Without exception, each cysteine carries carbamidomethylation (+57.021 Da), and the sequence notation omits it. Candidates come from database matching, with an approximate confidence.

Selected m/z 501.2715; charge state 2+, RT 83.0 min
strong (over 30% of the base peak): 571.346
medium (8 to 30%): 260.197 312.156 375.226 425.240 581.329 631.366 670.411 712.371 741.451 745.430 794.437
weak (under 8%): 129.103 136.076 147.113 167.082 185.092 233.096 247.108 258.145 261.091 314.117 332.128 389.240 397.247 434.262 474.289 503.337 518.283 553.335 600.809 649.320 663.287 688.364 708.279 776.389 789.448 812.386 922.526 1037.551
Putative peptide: EMAVPVDLK
ID confidence: 0.99
Mods: none
Chemical formula: C44H76N10O14S
Calculated mass: 1000.5263 Da
Error: +2.1 ppm
Intensity explained: 59%
Bonds covered: 7 of 8
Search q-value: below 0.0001
Protein match: T-complex protein 1 subunit delta (BN1205_020320, B6KDJ0)
Residues: 150-158
Observed mass: 1000.528 Da
Order taken from the database: E1-M2
Assigned peaks:
ion	m/z
y1-18	129.103
y1	147.113
a2	233.096
y2	260.197
b2	261.091
internal PVD	312.156
b3-18	314.117
b3	332.128
y3	375.226
internal PVDL	425.240
y4	474.289
y5-18	553.335
y5	571.346
y6	670.411
y7	741.451

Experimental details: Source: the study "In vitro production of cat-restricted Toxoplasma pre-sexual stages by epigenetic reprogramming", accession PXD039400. Species listed for the study: Homo sapiens and Toxoplasma gondii RH. Sample details: strain: RH AP2XII-1 mAID / AP2XI-2 mAID; material: infected human foreskin fibroblast cells; genotype: AP2XII-1 and AP2XI-2 conditional double knockdown (auxin-inducible degron); treatment: indole-3-acetic acid (AP2 depletion); time: 48 h; medium: DMEM with 10% fetal bovine serum. Proteolysis: trypsin. For these measurements the instrument was Q Exactive HF.